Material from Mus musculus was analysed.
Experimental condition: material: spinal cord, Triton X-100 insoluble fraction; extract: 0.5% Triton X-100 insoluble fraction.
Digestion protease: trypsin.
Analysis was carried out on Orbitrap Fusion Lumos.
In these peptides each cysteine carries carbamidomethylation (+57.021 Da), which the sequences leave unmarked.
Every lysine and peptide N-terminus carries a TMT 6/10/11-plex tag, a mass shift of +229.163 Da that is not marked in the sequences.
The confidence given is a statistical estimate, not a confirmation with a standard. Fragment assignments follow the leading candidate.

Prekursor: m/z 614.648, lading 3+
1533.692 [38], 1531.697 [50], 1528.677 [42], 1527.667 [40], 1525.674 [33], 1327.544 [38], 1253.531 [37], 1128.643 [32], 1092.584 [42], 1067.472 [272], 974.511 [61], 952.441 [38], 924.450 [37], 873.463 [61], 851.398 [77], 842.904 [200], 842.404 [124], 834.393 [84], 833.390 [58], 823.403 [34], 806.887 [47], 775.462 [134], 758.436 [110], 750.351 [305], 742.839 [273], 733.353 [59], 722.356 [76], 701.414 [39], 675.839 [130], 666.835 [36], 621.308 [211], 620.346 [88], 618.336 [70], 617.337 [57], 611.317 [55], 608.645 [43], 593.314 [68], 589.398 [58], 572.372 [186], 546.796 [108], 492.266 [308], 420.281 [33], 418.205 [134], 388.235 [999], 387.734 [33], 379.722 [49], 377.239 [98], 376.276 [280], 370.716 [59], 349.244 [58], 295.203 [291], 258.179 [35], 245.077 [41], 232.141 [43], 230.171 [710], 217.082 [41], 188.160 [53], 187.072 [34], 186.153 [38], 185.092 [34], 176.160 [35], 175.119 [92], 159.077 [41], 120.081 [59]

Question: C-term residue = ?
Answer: Lysine [K].

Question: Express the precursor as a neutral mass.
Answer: It is 1840.922 Da, since (m/z − 1.00728) × 3 gives that value.

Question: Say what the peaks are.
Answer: 376.276 = y1, 589.398 = y3, 295.203 = y3++, 775.462 = y5, 388.235 = y5++, 1092.584 = y8, 546.796 = y8++, 611.317 = y9++, 675.839 = y10++, 733.353 = y11++, 377.239 = b1, 492.266 = b2, 621.308 = b3, 750.351 = b4, 851.398 = b5, 952.441 = b6, 1067.472 = b7, 1253.531 = b9, 258.179 = y2-NH3++, 572.372 = y3-NH3, 701.414 = y4-NH3, 758.436 = y5-NH3, 379.722 = y5-NH3++, 873.463 = y6-NH3, 974.511 = y7-NH3, 666.835 = y10-H2O++, 833.390 = b5-H2O, 349.244 = a1, 593.314 = a3, 722.356 = a4, 823.403 = a5, 924.450 = a6, 608.645 = precursor-H2O+++, 159.077 = int(GE-CO), 187.072 = int(GE), 217.082 = int(TN[+0.9840]), 245.077 = int(DE), 120.081 = Imm-F, 230.171 = intact tag

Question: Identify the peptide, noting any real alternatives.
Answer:
#1 FDEETTN[+0.9840]GEGRK [very high]